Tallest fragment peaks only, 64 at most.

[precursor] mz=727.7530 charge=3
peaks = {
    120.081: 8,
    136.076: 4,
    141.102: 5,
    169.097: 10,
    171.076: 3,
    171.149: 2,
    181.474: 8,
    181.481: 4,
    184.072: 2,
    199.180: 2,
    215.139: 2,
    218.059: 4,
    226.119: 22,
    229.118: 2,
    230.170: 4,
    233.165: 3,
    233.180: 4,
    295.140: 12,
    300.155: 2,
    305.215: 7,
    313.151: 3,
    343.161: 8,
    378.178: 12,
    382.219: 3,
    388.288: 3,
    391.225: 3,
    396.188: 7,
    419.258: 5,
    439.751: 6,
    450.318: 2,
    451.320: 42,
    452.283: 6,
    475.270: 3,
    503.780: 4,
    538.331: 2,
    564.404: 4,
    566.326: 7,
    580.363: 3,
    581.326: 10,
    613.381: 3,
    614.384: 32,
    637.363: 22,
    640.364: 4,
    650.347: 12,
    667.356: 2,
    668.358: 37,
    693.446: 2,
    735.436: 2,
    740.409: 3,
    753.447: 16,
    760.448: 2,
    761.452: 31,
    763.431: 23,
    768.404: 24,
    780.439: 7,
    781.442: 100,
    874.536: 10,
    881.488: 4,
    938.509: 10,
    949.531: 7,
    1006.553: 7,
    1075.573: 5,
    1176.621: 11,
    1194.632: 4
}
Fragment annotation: 451.320 is y1 +K(tmtpro), 614.384 is y2 +Y, 761.452 is y3 +F, 874.536 is y4 +I, 452.283 is b1 +(tmtpro)-F, 581.326 is b2 +E, 668.358 is b3 +S, 781.442 is b4 +L, 949.531 is b6 +PA, 1006.553 is b7 +G, 1194.632 is b9 +ST, 650.347 is b3-H2O, 763.431 is b4-H2O, 1075.573 is b8-H2O, 1176.621 is b9-H2O, 640.364 is a3, 753.447 is a4, 141.102 is PA-CO internal, 169.097 is PA internal, 215.139 is TL internal, 226.119 is PAG internal, 313.151 is PAGS internal, 120.081 is imm. F, 136.076 is imm. Y, 305.215 is tag ion
Potential peptides: {"(tmtpro)-FESLPAGSTLIFYK(tmtpro)": "secure"}
PTMs: a TMTpro tag on the N-terminus and a TMTpro tag on K14 | Elemental formula: C92[13C]14H163N17[15N]4O27 | Theoretical neutral mass: 2180.2378 Da | Share of listed intensity explained: 67% | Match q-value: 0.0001 | Measured neutral mass: 2180.237 Da | Residues the ladder does not order: P5-A6, S8-T9

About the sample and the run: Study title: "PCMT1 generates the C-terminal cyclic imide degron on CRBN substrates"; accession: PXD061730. Species listed for the study: Homo sapiens and Mus musculus. Experimental condition: run type: fraction series; material: hippocampus; tmt channels: wild type and Crbn knockout mice (4 each); fraction: 7. Digestion of the proteins employed trypsin. The fragmentation method was HCD, and the measurements were made on Orbitrap Eclipse.